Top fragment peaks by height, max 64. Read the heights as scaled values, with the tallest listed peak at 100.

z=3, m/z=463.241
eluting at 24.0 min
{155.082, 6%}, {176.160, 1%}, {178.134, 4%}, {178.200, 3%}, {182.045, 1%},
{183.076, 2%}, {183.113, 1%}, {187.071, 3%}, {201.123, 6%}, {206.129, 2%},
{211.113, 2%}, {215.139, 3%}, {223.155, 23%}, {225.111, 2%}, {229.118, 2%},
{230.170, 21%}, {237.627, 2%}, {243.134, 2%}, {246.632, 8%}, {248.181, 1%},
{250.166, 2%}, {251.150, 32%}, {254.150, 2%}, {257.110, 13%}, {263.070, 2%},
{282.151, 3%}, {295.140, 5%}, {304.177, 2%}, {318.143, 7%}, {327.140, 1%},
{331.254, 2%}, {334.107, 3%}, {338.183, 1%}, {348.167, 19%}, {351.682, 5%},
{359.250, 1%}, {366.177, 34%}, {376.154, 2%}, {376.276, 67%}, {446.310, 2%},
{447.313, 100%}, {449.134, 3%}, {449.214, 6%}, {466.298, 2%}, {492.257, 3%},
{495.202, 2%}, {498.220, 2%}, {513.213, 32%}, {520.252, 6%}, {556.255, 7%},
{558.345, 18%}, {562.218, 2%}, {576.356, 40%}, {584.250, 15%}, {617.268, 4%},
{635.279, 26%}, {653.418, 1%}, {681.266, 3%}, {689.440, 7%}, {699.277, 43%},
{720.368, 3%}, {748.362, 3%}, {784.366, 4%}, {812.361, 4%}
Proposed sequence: HLDM(+15.99)ADLEAK(+229.16) (prob. 99%)
PTMs: oxidation on M4 and a TMT 6/10/11-plex tag on K10
Calculated monoisotopic mass: 1386.7016 Da
Explained intensity: 87%
Protein match: 2-amino-3-ketobutyrate coenzyme A ligase, mitochondrial (Gcat, O88986)
Position in protein: 175-184
Species: Mus musculus
Observed mass: 1386.701 Da
Marked peaks:
* 187.071 = internal AD
* 201.123 = internal LD-CO
* 215.139 = internal LE-CO
* 223.155 = a2
* 229.118 = internal LD
* 230.170 = tag ion
* 243.134 = internal LE
* 251.150 = b2
* 257.110 = b4++
* 263.070 = internal DM(+15.99)
* 334.107 = internal DM(+15.99)A
* 338.183 = a3
* 348.167 = b3-H2O
* 359.250 = y1-NH3
* 366.177 = b3
* 376.154 = internal LDM(+15.99)
* 376.276 = y1
* 447.313 = y2
* 449.134 = internal DM(+15.99)AD
* 449.214 = b4-CH4SO
* 495.202 = b4-H2O
* 513.213 = b4
* 520.252 = b5-CH4SO
* 556.255 = a5
* 558.345 = y3-H2O
* 576.356 = y3
* 584.250 = b5
* 635.279 = b6-CH4SO
* 681.266 = b6-H2O
* 689.440 = y4
* 699.277 = b6
* 748.362 = b7-CH4SO
* 784.366 = a7
* 812.361 = b7

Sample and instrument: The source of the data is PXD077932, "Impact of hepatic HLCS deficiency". The sample was obtained from Mus musculus. Liver lysed in 8 M urea/TEAB, digested with LysC and trypsin, TMT 10-plex labelled, basic pH reverse-phase fractionation into 24 fractions, each run 2 h on Easy nLC 1200 with Orbitrap Fusion Lumos, HCD MS2. The sample: run type: fraction series; material: liver; genotype: Hlcs floxed; time: 24 h fasted; tmt mix: eGFP-injected control and iCre-injected Hlcs liver knockout; fraction: 2. The protein sample was treated with trypsin for digestion. MS2 spectra: HCD, acquired on Orbitrap Fusion Lumos.